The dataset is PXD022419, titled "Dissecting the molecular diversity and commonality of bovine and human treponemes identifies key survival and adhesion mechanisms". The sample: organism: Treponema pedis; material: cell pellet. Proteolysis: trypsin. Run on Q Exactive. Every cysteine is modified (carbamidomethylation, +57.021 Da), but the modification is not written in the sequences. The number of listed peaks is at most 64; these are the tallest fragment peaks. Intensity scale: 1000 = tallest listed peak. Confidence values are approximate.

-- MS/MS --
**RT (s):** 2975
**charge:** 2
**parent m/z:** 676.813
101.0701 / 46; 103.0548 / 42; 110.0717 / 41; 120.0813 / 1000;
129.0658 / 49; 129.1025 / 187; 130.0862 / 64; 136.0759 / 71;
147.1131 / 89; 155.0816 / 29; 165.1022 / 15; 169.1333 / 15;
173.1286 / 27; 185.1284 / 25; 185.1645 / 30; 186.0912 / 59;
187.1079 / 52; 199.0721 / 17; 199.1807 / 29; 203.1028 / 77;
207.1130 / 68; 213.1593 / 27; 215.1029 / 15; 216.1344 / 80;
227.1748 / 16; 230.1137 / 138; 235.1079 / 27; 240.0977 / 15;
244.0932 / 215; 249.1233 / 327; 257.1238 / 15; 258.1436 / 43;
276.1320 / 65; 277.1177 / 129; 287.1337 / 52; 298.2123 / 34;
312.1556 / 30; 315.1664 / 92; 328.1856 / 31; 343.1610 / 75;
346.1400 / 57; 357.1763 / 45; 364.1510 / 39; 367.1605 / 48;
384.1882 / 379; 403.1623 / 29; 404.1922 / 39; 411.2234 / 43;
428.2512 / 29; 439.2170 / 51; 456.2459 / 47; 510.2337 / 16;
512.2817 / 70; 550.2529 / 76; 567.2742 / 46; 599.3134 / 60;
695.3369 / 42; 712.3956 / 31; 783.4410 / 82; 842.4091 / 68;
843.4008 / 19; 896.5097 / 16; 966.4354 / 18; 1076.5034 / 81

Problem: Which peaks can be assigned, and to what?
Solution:
147.1131: y1 +K
439.2170: y3 +YE
567.2742: y4 +Q
695.3369: y5 +Q
842.4091: y6 +F
1076.5034: y8 +SF
277.1177: b2 +FE
364.1510: b3 +S
129.1025: y1-H2O
130.0862: y1-NH3
258.1436: y2-H2O
550.2529: y4-NH3
346.1400: b3-H2O
249.1233: a2
207.1130: SF-CO internal
235.1079: SF internal
257.1238: QQ internal
276.1320: FQ internal
404.1922: FQQ internal
510.2337: SFFQ internal
101.0701: imm(Q)
120.0813: imm(F)
136.0759: imm(Y)

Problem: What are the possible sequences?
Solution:
  FESFFQQYEK, 99%

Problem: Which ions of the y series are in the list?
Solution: y1, y3, y4, y5, y6 and y8.

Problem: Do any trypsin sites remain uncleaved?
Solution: No.

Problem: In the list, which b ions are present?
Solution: b2 and b3.